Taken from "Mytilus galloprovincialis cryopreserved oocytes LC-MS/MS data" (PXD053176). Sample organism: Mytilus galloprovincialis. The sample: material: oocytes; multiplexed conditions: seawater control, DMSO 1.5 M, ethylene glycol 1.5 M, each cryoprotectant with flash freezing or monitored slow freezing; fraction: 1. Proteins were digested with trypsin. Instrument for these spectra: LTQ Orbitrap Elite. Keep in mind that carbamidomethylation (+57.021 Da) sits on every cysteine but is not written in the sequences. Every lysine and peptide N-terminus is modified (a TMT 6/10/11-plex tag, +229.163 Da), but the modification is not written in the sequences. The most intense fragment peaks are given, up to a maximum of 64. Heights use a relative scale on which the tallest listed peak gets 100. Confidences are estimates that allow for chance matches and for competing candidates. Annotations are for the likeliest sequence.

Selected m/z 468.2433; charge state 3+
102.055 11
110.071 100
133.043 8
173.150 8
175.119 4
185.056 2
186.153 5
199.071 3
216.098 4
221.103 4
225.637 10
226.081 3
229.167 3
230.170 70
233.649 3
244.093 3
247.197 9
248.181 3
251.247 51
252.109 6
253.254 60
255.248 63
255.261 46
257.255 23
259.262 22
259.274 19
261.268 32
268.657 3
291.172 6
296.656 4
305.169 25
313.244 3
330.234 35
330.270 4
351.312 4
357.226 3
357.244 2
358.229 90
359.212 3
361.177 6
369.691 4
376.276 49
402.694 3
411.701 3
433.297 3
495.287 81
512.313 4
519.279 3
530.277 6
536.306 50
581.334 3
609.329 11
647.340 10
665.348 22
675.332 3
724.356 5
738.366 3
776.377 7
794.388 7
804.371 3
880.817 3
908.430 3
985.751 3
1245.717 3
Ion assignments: imm E = 102.055, imm H = 110.071, imm C(cam) = 133.043, internal-NE-CO = 216.098, internal-NE-H2O = 226.081, cleaved tag = 230.170, internal-NE = 244.093, internal-HN = 252.109, y2++ = 268.657, b3-NH3++ = 296.656, b3++ = 305.169, a1 = 330.234, b1 = 358.229, b4-NH3++ = 361.177, b4++ = 369.691, y1 = 376.276, b2 = 495.287, y2-NH3 = 519.279, y2 = 536.306, a3 = 581.334, b3 = 609.329, y3-H2O = 647.340, y3 = 665.348, b4 = 738.366, y4-H2O = 776.377, y4 = 794.388, y5 = 908.430
Ranked matches:
- QHNEECK (firm)
PTMs: only the fixed ones
Formula: C52[13C]8H97N15[15N]2O19S
Calculated monoisotopic mass: 1401.7076 Da
Intensity explained: 59%
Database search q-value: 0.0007
Precursor neutral mass: 1401.708 Da